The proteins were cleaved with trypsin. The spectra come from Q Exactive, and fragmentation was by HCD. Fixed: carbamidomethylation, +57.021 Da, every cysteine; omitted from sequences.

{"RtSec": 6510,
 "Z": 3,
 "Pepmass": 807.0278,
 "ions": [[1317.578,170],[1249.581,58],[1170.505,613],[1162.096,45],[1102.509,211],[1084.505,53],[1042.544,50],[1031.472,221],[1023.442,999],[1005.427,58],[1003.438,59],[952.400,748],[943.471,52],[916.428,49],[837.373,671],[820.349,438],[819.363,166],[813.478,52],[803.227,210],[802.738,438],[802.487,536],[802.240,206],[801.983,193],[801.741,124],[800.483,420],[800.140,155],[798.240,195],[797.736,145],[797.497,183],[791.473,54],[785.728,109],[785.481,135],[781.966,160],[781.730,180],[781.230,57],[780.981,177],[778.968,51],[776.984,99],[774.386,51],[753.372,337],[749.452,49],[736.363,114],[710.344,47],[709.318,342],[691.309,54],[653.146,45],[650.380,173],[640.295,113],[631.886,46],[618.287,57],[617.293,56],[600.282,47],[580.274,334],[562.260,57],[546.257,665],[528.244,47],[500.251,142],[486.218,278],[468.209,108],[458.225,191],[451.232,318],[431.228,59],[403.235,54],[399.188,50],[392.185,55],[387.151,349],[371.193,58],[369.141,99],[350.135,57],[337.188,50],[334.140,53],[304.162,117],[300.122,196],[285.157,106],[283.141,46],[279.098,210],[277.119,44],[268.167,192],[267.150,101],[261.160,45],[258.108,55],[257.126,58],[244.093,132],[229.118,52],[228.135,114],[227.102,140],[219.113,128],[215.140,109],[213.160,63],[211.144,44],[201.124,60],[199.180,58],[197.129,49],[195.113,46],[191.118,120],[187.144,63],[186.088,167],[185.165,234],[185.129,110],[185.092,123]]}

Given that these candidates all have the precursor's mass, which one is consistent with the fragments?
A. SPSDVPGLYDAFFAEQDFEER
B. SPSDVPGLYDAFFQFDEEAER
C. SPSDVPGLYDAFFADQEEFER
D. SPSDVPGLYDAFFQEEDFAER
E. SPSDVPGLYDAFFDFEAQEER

C. Matching the b and y ions to the spectrum gives 15 for A, 13 for B, 17 for C, 13 for D and 13 for E.

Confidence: near certain, 99%
Ions assigned: b2 185.092, internal AF-CO 191.118, internal VP 197.129, internal AF 219.113, internal DQ 244.093, internal QE 258.108, internal PGL 268.167, internal EF 277.119, internal YD 279.098, internal PSD 300.122, y2 304.162, internal DAF 334.140, internal YDA 350.135, b4-H2O 369.141, b4 387.151, internal LYD 392.185, internal PSDV 399.188, internal PGLY 431.228, y3 451.232, a5 458.225, b5-H2O 468.209, b5 486.218, internal PGLYD 546.257, y4-H2O 562.260, y4 580.274, internal PGLYDA 617.293, b7 640.295, y5-H2O 691.309, y5 709.318, b8 753.372, y6-H2O 819.363, y6-NH3 820.349, y6 837.373, y7 952.400, y8-H2O 1005.427, y8 1023.442, b10 1031.472, b11-H2O 1084.505, b11 1102.509, y9 1170.505, b12 1249.581, y10 1317.578